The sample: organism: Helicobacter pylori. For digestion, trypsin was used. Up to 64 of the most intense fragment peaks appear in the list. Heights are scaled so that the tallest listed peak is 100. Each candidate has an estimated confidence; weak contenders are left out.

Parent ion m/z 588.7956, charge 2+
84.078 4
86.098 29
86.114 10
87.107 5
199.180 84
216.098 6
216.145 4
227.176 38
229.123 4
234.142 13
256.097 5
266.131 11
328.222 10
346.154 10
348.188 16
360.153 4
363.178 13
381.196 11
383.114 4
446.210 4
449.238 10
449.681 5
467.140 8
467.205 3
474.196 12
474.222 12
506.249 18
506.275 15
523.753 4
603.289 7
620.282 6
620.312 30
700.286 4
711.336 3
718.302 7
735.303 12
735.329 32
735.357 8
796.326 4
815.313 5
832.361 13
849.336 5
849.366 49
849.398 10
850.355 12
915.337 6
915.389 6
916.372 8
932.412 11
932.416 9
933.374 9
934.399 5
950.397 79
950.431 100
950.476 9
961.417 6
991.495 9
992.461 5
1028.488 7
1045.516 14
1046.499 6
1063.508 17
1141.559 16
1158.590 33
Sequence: LLTNDNGTNSK
Est. probability: 99%
PTMs: none
Share of listed intensity explained: 52%
Neutral mass: 1175.577 Da
Residues whose order the peaks leave open: S10-K11
Marked peaks: y2 (234.142), y3 (348.188), y4 (449.238), y5 (506.249), y6 (620.312), y7 (735.329), y8 (849.366), y9 (950.431), y10 (1063.508), b2 (227.176), b3 (328.222), y7-NH3 (718.302), y9-H2O (932.412), y9-NH3 (933.374), y9-NH3(2+) (467.205), b7-NH3 (711.336), a2 (199.180), internal TN (216.098), internal GTNS (360.153), L/I immonium (86.098)